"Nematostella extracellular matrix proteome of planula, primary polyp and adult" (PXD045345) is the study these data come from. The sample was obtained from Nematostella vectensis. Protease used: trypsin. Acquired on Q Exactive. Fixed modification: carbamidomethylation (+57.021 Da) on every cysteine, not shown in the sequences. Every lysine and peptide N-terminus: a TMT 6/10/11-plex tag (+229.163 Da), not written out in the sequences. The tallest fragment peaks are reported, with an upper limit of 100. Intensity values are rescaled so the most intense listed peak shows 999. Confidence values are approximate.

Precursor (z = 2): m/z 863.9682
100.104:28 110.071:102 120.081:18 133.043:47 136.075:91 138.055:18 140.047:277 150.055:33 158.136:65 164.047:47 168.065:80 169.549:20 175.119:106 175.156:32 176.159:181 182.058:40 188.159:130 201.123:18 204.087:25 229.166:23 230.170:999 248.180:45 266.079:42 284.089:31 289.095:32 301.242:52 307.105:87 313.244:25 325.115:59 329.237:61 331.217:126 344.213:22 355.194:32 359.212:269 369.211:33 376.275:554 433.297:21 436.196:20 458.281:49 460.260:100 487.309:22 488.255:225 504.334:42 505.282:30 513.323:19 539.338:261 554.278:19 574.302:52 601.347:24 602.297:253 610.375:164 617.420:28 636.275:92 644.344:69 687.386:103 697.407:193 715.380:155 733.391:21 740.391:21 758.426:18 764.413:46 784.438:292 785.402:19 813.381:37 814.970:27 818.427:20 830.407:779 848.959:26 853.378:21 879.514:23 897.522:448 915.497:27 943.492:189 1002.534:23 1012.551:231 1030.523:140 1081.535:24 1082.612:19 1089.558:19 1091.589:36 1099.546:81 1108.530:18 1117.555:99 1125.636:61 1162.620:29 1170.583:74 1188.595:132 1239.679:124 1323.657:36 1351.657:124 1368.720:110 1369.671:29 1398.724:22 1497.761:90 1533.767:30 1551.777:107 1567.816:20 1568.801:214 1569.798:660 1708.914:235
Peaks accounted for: {"376.275": "y1", "539.338": "y2", "610.375": "y3", "697.407": "y4", "784.438": "y5", "897.522": "y6", "1012.551": "y7", "1125.636": "y8", "1239.679": "y9", "1368.720": "y10", "359.212": "b1", "488.255": "b2", "602.297": "b3", "715.380": "b4", "830.407": "b5", "943.492": "b6", "1030.523": "b7", "1117.555": "b8", "1188.595": "b9", "1351.657": "b10", "879.514": "y6-H2O", "813.381": "b5-NH3", "1099.546": "b8-H2O", "1170.583": "b9-H2O", "331.217": "a1", "460.260": "a2", "574.302": "a3", "687.386": "a4", "915.497": "a6", "1002.534": "a7", "1089.558": "a8", "1323.657": "a10", "201.123": "int LS", "136.075": "imm Y", "230.170": "cleaved tag"}
First choice: EENLDLSSAYK
Reliability: 0.99
PTMs: only the fixed ones | Molecular formula: C70[13C]8H125N15[15N]2O26 | Theoretical neutral mass: 1725.9191 Da | Share of listed intensity explained: 62% | Cleavages seen: 10 of 10 | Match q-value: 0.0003 | Source protein: Protein NDRG3 (NEMVEDRAFT_v1g208197, A7S803) | Observed mass: 1725.922 Da